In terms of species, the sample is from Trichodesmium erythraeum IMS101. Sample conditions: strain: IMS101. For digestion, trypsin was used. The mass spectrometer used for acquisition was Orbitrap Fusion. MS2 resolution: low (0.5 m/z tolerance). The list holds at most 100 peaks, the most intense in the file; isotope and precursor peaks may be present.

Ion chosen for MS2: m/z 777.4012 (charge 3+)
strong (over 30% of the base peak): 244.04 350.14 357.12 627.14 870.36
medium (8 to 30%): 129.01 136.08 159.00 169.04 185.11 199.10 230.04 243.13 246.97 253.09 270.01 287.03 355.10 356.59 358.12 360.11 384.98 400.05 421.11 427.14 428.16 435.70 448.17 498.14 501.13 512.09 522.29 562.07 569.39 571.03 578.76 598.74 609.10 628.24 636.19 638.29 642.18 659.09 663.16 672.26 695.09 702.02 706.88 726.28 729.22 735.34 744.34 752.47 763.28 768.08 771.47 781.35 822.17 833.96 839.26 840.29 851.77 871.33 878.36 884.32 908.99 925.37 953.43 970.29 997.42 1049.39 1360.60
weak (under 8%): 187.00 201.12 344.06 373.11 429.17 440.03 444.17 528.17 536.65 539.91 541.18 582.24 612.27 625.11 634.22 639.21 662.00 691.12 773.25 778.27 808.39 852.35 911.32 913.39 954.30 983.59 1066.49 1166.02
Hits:
1) NDGLQNQSILYTLPTLDAEPK: confident
PTMs: none
Monoisotopic mass: 2329.1802 Da
Precursor error: +0.7 ppm
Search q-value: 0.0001
Organism: Trichodesmium erythraeum
Interpreted peaks: 244.04 y2 | 373.11 y3 | 187.00 y3²⁺ | 444.17 y4 | 672.26 y6 | 773.25 y7 | 870.36 y8 | 435.70 y8²⁺ | 983.59 y9 | 1360.60 y12 | 781.35 y14²⁺ | 230.04 b2 | 287.03 b3 | 400.05 b4 | 528.17 b5 | 642.18 b6 | 970.29 b9 | 129.01 y1-H2O | 355.10 y3-H2O | 427.14 y4-NH3 | 541.18 y5-H2O | 852.35 y8-H2O | 270.01 b3-NH3 | 625.11 b6-NH3 | 839.26 b8-H2O | 953.43 b9-NH3 | 771.47 p-H2O³⁺ | 136.08 immonium Y | 871.33 y8 M+1 | 954.30 b9-NH3 M+1